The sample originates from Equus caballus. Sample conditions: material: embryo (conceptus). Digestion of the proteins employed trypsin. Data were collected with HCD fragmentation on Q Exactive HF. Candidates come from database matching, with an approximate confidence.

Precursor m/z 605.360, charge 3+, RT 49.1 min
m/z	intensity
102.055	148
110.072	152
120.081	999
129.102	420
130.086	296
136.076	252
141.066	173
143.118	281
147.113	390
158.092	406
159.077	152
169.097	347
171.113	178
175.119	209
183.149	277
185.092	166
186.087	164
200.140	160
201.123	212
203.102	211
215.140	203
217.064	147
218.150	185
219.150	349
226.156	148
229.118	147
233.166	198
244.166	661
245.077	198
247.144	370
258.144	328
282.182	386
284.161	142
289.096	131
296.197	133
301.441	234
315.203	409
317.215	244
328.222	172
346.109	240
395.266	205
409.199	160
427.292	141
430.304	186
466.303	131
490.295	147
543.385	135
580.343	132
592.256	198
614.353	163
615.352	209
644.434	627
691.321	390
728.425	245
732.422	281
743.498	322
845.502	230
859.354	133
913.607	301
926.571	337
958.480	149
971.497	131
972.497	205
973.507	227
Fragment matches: 147.113: y_1 | 218.150: y_2 | 317.215: y_3 | 430.304: y_4 | 543.385: y_5 | 644.434: y_6 | 743.498: y_7 | 913.607: y_9 | 247.144: b_2 | 691.321: b_7 | 958.480: b_10 | 129.102: y_1-H2O | 130.086: y_1-NH3 | 200.140: y_2-H2O | 201.123: y_2-NH3 | 219.150: a_2 | 186.087: int(GAG) | 289.096: int(C[+57.0215]GA) | 328.222: int(TLL) | 427.292: int(LVTL) | 120.081: immonium F
Putative peptide: VFVC[+57.0215]GAGPIGLVTLLVAK
Posterior probability: 0.99
Theoretical neutral mass: 1813.0536 Da
Matched intensity: 40%
Source protein: Sorbitol dehydrogenase (SORD, A0A9L0SY64)
Protein positions: 253-270
Taxon: Equus caballus
Order taken from the database: V1-F2, V3-G7, P8-I9